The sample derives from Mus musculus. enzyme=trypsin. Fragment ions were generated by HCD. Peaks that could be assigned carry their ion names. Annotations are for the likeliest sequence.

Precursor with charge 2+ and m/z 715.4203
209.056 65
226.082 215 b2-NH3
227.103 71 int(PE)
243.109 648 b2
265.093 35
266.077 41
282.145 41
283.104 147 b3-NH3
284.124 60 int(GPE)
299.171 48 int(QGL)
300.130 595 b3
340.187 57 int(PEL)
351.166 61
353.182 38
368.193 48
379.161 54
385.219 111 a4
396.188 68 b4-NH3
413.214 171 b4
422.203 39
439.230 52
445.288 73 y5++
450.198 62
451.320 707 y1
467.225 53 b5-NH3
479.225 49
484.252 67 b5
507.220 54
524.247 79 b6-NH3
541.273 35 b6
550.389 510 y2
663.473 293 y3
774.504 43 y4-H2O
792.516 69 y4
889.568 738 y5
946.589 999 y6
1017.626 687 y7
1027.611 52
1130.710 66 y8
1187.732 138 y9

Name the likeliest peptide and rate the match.
NQGLAGPELVK[+304.2071] 0.99

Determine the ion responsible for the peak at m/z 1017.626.
The peak at m/z 1017.626 is assigned to y7, which represents the last 7 residues (AGPELVK), charge 1+.